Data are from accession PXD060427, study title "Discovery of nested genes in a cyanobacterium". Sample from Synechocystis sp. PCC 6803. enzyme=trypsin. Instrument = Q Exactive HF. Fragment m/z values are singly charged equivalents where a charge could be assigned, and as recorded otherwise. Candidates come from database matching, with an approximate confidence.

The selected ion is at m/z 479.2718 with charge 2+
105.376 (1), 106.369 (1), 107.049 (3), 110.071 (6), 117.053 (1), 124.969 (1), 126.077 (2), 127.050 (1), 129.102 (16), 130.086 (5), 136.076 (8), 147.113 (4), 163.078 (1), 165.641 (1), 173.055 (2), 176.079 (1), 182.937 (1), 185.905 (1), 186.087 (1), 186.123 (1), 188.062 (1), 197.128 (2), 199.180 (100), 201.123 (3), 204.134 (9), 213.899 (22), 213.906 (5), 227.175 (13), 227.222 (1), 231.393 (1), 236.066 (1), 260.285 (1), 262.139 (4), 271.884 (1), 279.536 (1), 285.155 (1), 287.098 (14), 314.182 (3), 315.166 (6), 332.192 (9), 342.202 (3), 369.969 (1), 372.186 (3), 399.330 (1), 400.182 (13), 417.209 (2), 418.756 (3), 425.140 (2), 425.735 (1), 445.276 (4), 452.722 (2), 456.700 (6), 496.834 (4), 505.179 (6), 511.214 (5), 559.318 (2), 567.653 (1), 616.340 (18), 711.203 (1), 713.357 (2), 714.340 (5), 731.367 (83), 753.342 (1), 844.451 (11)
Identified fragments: y1-H2O 129.102 | y1-NH3 130.086 | y1 147.113 | int. DG 173.055 | int. QG 186.087 | y2-H2O 186.123 | a2 199.180 | y2 204.134 | b2 227.175 | int. GNL 285.155 | int. DGN 287.098 | y3-H2O 314.182 | y3-NH3 315.166 | y3 332.192 | b3 342.202 | int. IDGN 400.182 | y4 445.276 | y5 559.318 | y6 616.340 | y7-H2O 713.357 | y7-NH3 714.340 | y7 731.367 | y8 844.451
Shortlist: {"LIDGNLQGK": 0.99}
Modified residues: none | Formula: C41H72N12O14 | Protein: Slr1102 protein (slr1102, P72746) | Protein positions: 71-79 | Species: Synechocystis sp.